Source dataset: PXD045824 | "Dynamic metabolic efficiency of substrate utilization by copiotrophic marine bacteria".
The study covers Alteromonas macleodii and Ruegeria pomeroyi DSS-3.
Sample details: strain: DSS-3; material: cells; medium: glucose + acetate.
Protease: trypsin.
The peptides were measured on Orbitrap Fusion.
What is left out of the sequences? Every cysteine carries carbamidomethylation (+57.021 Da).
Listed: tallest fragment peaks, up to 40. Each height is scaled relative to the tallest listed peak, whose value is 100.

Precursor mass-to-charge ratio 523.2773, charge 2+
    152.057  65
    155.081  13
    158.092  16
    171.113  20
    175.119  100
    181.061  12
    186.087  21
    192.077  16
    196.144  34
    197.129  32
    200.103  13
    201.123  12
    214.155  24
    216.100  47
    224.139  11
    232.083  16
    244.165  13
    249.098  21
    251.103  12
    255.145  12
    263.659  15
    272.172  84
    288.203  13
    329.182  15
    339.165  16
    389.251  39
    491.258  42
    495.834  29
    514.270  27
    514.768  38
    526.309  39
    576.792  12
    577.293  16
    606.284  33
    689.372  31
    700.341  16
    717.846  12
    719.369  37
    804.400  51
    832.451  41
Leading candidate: QLDYHTIR
Estimated confidence: secure, 99%
Runners-up: -
Formula: C46H72N14O14
Intensity explained: 37%
Backbone bonds with an ion: 6 of 7
Organism: Ruegeria pomeroyi
Measured neutral mass: 1044.540 Da
Residues the ladder does not order: Q1-L2
Peak identities:
  158.092 y_1-NH3
  175.119 y_1
  214.155 a_2
  224.139 b_2-H2O
  255.145 y_4-NH3 2+
  263.659 y_4 2+
  288.203 y_2
  329.182 a_3
  339.165 b_3-H2O
  389.251 y_3
  514.270 prec-H2O 2+
  526.309 y_4
  689.372 y_5
  804.400 y_6